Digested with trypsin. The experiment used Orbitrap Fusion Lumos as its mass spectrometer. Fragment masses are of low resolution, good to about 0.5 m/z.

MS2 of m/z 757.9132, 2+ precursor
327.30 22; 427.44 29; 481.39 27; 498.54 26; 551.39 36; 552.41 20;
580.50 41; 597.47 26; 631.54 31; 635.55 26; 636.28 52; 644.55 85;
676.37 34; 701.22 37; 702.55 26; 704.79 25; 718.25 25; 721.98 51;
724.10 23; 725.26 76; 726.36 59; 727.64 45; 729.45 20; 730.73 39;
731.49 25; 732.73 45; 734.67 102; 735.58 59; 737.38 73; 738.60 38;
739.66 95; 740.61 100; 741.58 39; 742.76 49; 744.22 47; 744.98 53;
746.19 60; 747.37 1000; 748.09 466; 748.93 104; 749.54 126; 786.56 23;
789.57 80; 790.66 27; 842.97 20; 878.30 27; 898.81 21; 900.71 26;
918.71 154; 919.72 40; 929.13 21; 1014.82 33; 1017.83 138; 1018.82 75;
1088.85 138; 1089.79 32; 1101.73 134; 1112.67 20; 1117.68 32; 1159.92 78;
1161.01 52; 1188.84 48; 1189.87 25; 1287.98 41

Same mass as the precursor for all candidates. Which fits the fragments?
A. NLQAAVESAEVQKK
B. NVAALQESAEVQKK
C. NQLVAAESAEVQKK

Candidate A. Totals of matched b and y ions: 16 for A, 10 for B and 10 for C.

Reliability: confident
Ions assigned: b4 = 427.44, b5-NH3 = 481.39, b5 = 498.54, b6 = 597.47, y5 = 631.54, y12²⁺ = 644.55, y6 = 702.55, y7 = 789.57, y7+i = 790.66, y8-H2O = 900.71, y8 = 918.71, y8+i = 919.72, y9 = 1017.83, y9+i = 1018.82, y10 = 1088.85, y10+i = 1089.79, b11 = 1112.67, y11 = 1159.92, y11+i = 1161.01, y12 = 1287.98